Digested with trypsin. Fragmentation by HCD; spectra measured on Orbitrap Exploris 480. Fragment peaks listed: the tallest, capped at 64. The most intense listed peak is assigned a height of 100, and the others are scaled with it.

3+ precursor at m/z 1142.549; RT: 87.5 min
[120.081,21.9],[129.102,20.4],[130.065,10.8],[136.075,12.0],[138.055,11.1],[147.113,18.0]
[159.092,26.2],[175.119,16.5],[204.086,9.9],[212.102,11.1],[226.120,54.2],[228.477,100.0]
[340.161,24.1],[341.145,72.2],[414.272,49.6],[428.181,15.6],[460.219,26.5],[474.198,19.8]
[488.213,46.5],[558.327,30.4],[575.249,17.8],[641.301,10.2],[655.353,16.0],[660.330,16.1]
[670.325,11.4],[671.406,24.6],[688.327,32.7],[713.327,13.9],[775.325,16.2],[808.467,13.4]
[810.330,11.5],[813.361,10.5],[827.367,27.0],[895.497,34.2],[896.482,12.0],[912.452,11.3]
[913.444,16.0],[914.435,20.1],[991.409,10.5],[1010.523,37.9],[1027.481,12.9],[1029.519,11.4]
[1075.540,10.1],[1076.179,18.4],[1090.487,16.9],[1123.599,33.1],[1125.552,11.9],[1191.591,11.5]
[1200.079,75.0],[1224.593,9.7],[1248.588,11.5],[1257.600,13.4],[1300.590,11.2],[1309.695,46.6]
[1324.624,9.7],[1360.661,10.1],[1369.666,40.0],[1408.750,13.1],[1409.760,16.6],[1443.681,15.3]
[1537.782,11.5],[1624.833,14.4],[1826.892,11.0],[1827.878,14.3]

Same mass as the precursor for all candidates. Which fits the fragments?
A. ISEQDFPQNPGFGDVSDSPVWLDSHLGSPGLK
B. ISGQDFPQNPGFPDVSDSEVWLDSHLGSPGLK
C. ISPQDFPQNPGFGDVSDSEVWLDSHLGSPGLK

Pick C, ISPQDFPQNPGFGDVSDSEVWLDSHLGSPGLK.

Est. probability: 0.99
Marked peaks: 120.081 = Imm-F, 129.102 = y1-H2O, 147.113 = y1, 159.092 = Imm-W, 212.102 = int(NP), 226.120 = int(PQ), 340.161 = int(PQN), 341.145 = int(PQD), 414.272 = y4, 474.198 = int(PGFGD), 488.213 = int(PQDF), 558.327 = y6, 641.301 = int(PQNPGF), 655.353 = y12++, 670.325 = b6-H2O, 671.406 = y7, 688.327 = b6, 713.327 = int(PQDFPQ), 808.467 = y8, 895.497 = y9, 913.444 = b8, 1010.523 = y10, 1027.481 = b9, 1123.599 = y11, 1200.079 = y23++, 1248.588 = y24-NH3++, 1309.695 = y12, 1360.661 = y26-H2O++, 1369.666 = y26++, 1408.750 = y13, 1409.760 = y13 iso1, 1537.782 = y14, 1624.833 = y15, 1826.892 = y17